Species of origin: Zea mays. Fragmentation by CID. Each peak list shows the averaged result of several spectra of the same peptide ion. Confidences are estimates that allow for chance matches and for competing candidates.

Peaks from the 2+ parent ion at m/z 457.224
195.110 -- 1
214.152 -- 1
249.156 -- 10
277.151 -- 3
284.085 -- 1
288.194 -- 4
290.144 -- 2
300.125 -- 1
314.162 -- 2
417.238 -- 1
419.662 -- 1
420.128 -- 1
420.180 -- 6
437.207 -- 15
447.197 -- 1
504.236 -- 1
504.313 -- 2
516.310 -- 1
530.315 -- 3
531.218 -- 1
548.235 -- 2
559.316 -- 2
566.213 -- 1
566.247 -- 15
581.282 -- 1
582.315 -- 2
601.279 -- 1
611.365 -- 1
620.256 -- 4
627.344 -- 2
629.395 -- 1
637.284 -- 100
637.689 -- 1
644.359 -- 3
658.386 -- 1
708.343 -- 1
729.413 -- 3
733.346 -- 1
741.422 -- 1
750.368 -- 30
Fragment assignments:
637.284	y5
750.368	y6
566.247	y4
437.207	y3
249.156	a2
420.180	y3-NH3
620.256	y5-NH3
277.151	b2
290.144	y2
314.162	int LAE
548.235	y4-H2O
733.346	y6-NH3
Putative peptide: YLAEFDR (0.99)
Molecular formula: C42H60N10O13
Calculated mass: 912.4341 Da
Explained intensity: 81%